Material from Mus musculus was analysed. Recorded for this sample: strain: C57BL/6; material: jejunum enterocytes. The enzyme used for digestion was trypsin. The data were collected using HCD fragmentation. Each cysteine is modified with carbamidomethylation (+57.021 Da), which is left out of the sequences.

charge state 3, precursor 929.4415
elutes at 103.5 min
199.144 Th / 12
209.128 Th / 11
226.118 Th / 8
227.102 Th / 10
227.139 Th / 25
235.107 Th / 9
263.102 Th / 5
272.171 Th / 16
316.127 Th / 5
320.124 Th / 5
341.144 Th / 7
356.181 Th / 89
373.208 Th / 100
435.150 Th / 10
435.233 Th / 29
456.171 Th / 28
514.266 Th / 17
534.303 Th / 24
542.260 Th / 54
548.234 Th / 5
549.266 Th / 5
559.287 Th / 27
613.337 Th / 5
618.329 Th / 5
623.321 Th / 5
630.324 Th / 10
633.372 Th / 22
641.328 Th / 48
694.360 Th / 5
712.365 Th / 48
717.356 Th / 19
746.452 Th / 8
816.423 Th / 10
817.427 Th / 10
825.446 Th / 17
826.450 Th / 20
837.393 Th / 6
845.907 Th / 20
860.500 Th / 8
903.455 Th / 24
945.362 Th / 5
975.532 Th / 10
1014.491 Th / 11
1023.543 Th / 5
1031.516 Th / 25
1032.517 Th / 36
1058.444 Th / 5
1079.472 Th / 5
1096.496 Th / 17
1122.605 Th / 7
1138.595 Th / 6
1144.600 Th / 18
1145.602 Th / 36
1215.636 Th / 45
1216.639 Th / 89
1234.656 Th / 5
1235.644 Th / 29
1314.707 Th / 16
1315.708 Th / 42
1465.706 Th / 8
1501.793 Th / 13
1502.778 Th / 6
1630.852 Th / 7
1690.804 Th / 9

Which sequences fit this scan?
- DFGDLSFTNVPQDDPYN(deam)NLVVYPR: very likely
- DFGDLSFTNVPQDDPYNN(deam)LVVYPR: long shot

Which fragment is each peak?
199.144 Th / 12 none
209.128 Th / 11 none
226.118 Th / 8 none
227.102 Th / 10 none
227.139 Th / 25 none
235.107 Th / 9 a2
263.102 Th / 5 b2
272.171 Th / 16 y2
316.127 Th / 5 none
320.124 Th / 5 b3
341.144 Th / 7 internal PQD
356.181 Th / 89 none
373.208 Th / 100 none
435.150 Th / 10 b4
435.233 Th / 29 y3
456.171 Th / 28 internal PQDD
514.266 Th / 17 none
534.303 Th / 24 y4
542.260 Th / 54 none
548.234 Th / 5 b5
549.266 Th / 5 none
559.287 Th / 27 none
613.337 Th / 5 none
618.329 Th / 5 y10++
623.321 Th / 5 none
630.324 Th / 10 none
633.372 Th / 22 y5
641.328 Th / 48 none
694.360 Th / 5 none
712.365 Th / 48 none
717.356 Th / 19 none
746.452 Th / 8 y6
816.423 Th / 10 none
817.427 Th / 10 none
825.446 Th / 17 none
826.450 Th / 20 none
837.393 Th / 6 y14-NH3++
845.907 Th / 20 y14++
860.500 Th / 8 y7
903.455 Th / 24 none
945.362 Th / 5 none
975.532 Th / 10 y8
1014.491 Th / 11 none
1023.543 Th / 5 none
1031.516 Th / 25 none
1032.517 Th / 36 none
1058.444 Th / 5 none
1079.472 Th / 5 b10-NH3
1096.496 Th / 17 b10
1122.605 Th / 7 none
1138.595 Th / 6 y9
1144.600 Th / 18 none
1145.602 Th / 36 none
1215.636 Th / 45 none
1216.639 Th / 89 none
1234.656 Th / 5 none
1235.644 Th / 29 y10
1314.707 Th / 16 none
1315.708 Th / 42 none
1465.706 Th / 8 y12
1501.793 Th / 13 none
1502.778 Th / 6 none
1630.852 Th / 7 none
1690.804 Th / 9 y14

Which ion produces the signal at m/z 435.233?
m/z 435.233 represents y3, namely the last 3 residues (YPR), charge 1+.